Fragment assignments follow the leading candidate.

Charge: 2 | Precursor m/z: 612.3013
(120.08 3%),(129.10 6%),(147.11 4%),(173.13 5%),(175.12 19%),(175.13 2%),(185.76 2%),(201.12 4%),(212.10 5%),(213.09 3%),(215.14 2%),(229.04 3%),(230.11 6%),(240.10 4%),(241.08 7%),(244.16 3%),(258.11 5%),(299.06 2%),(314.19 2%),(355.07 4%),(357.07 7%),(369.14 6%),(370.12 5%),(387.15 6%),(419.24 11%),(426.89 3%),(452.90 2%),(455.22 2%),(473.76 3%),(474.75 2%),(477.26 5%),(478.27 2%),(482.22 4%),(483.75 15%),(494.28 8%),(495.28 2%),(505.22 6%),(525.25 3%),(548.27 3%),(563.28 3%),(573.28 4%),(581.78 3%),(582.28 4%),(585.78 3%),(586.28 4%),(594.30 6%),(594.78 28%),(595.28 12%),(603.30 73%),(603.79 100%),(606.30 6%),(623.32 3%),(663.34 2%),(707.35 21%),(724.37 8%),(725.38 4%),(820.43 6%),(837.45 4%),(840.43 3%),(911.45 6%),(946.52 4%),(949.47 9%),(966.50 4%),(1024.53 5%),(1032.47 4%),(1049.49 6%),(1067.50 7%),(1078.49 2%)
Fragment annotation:
- y1, 175.12
- y3, 494.28
- y4, 623.32
- y5, 724.37
- y6, 837.45
- y6(2+), 419.24
- y7, 966.50
- y7(2+), 483.75
- y8(2+), 548.27
- b2, 258.11
- b3, 387.15
- b8, 1049.49
- b8(2+), 525.25
- y2-NH3, 314.19
- y3-NH3, 477.26
- y4-NH3, 606.30
- y5-NH3, 707.35
- y6-NH3, 820.43
- y7-NH3, 949.47
- y7-H2O(2+), 474.75
- b2-H2O, 240.10
- b2-NH3, 241.08
- b3-H2O, 369.14
- b3-NH3, 370.12
- b4-H2O, 482.22
- b8-NH3, 1032.47
- a2, 230.11
- parent-H2O(2+), 603.30
- parent-NH3(2+), 603.79
- internal IT, 215.14
Match: QEEITEYRR (confidence 99%)
Modified residues: none
Chemical formula: C51H82N16O19
Calculated monoisotopic mass: 1222.5942 Da
Error: -5.0 ppm
Protein: Neurofilament heavy polypeptide (NEFH, P12036)
Organism: Homo sapiens

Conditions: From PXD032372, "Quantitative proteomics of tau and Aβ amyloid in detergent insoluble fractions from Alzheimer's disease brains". The sample was sourced from Homo sapiens. The sample: material: frontal cortex; clinical group: Alzheimer's disease. Protease for the digest: trypsin. The spectra come from Orbitrap Eclipse, and fragmentation was by HCD.